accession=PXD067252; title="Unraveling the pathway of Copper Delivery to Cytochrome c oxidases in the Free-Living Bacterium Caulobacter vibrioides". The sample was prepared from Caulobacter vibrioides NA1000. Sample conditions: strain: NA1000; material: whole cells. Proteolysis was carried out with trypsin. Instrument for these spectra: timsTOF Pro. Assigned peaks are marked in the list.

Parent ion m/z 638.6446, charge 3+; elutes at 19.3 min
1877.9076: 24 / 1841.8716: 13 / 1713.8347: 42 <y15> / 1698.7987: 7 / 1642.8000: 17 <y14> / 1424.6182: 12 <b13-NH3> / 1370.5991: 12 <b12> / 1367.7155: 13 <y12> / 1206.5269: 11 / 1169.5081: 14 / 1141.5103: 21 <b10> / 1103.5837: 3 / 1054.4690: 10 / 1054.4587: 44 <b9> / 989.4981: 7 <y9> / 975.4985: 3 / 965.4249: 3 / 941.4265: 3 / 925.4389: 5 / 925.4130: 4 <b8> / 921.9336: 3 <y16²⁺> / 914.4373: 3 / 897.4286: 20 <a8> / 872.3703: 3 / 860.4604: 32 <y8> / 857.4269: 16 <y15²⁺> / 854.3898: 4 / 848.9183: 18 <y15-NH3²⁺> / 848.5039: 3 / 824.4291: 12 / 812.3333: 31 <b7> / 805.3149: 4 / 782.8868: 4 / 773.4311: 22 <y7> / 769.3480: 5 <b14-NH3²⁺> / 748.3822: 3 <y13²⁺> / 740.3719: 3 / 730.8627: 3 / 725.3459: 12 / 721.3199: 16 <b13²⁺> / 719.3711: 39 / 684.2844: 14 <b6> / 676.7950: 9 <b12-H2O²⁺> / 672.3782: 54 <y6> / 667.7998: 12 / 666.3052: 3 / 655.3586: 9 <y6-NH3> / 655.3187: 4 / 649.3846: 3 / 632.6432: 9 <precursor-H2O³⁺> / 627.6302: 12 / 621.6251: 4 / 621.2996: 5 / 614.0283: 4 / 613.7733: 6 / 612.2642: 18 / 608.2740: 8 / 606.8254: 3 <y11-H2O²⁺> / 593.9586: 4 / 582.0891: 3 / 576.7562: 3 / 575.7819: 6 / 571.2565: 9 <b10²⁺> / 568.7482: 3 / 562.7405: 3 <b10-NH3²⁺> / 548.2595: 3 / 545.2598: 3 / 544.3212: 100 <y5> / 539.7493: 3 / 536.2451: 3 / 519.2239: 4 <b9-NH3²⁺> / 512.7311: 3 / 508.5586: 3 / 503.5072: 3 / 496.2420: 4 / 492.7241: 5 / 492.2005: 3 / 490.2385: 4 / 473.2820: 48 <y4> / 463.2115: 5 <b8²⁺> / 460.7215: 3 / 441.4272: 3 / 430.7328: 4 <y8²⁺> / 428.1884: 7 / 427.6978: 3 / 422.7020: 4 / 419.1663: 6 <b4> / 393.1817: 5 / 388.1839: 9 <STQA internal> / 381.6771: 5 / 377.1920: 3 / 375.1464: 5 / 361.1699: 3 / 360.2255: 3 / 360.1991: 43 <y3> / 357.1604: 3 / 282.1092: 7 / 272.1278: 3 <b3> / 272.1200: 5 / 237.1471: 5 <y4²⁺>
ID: AEAM(+15.99)QHQIESTQAIGQR (prob. 98%)
Modifications: oxidation on M4
Monoisotopic mass: 1912.9061 Da
Share of listed intensity explained: 64%
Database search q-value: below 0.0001
Neutral mass: 1912.912 Da